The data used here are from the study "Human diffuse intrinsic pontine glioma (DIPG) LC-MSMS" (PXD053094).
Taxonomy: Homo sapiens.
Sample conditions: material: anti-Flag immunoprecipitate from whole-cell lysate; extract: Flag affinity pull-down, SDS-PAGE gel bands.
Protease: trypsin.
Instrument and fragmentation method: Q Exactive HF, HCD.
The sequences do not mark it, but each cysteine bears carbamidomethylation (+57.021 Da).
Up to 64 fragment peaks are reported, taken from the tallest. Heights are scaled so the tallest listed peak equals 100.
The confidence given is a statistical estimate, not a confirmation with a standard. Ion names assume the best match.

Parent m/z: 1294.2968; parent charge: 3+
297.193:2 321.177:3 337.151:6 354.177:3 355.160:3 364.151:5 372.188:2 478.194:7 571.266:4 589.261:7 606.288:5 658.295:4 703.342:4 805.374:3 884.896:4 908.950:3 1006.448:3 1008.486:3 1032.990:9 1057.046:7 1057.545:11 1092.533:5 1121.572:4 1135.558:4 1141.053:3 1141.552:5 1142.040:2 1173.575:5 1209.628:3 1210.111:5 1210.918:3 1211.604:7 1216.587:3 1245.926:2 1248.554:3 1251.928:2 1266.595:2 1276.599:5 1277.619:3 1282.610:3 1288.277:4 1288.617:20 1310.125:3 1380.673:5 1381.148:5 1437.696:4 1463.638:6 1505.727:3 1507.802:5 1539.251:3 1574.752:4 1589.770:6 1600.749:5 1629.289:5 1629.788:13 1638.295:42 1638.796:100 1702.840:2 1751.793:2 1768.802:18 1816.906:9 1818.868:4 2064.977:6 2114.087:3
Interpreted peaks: 321.177 y3+ +SSK | 571.266 y5+ +SY | 805.374 y7+ +FS | 1006.448 y9+ +SN | 1248.554 y11+ +NQ | 1463.638 y13+ +SQ | 1768.802 y16+ +PAH | 884.896 y16++ | 2064.977 y19+ +PAK | 1032.990 y19++ | 1505.727 y28++ | 1589.770 y30++ +PA | 1638.295 y31++ +P | 364.151 b3+ +SFE | 478.194 b4+ +N | 606.288 b5+ +K | 703.342 b6+ +P | 1008.486 b9+ +PAH | 1121.572 b10+ +I | 1816.906 b17+ | 908.950 b17++ | 1057.046 b20++ +PAK | 1209.628 b23++ +PAH | 1629.289 y31-H2O++ | 1629.788 y31-NH3++ | 589.261 b5-NH3+ | 1288.277 parent-H2O+++ | 1288.617 parent-NH3+++ | 297.193 int(PAK) | 354.177 int(ENK-H2O) | 372.188 int(ENK) | 1057.545 b20++ M+1 | 1638.796 y31++ M+1
Proposed sequence: SFENKPPAHIAASHLSEPAKPAHSQNQSNFSSYSSK
Conf.: strong
Modifications: none
Calculated mass: 3879.8565 Da
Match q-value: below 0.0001
Protein: Tight junction protein 1 (TJP1, Q07157)
Species: Homo sapiens
Precursor neutral mass: 3879.869 Da
Order taken from the database: S1-E3, P7-A8, A11-E17, P18-K20, P21-H23, S24-Q25, N26-Q27, S28-N29, F30-S31, S32-Y33, S34-K36